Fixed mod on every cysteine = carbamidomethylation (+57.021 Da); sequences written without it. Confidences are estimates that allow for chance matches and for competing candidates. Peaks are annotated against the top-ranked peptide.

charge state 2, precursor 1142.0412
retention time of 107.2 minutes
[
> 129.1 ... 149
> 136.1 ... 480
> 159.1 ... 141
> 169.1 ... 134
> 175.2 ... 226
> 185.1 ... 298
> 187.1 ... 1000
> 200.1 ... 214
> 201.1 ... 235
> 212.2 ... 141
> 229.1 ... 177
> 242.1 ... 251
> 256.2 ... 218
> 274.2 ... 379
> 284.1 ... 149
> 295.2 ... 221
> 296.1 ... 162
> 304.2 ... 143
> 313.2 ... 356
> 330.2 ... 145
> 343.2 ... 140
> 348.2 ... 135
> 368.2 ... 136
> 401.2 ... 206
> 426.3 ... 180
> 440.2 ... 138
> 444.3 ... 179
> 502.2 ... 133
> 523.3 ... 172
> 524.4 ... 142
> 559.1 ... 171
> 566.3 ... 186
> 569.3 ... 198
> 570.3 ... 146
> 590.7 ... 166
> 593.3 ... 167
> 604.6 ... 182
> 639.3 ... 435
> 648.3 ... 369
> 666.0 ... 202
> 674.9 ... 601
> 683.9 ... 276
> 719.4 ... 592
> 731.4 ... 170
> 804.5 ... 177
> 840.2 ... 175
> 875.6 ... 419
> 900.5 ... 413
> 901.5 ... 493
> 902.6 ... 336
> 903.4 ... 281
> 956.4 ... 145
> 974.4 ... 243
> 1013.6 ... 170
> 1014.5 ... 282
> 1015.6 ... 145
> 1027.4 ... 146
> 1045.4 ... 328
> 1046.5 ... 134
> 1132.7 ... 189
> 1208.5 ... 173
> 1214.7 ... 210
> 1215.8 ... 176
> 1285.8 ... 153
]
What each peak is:
y2 +PA 187.1
y3 +S 274.2
b8 903.4
b9 +A 974.4
b10 +A 1045.4
b11 +Y 1208.5
b12^2 +S 648.3
b13^2 +A 683.9
b14^2 +A 719.4
b17^2 +LQA 875.6
y2-18 169.1
y9-17 900.5
b9-18 956.4
b10-18 1027.4
imm. Y 136.1
b10+i 1046.5
Top candidate: EFM[+15.9949]GAHDVAAYSAALQAFLSPA [0.99]
Mods: oxidation on M3
Chemical formula: C103H151N25O32S
Precursor mass error: +0.0 ppm
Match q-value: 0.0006
Neutral mass: 2282.068 Da

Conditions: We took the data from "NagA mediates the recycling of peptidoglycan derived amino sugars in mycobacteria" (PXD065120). The specimen is from Mycolicibacterium smegmatis. Sample details: material: whole cells; medium: Middlebrook 7H9; time: mid-exponential phase (OD600 0.8); genotype: nagA deletion mutant. Digestion of the proteins employed trypsin. Measurements were performed with Orbitrap Fusion as the instrument. Fragment m/z values are accurate only to about 0.5.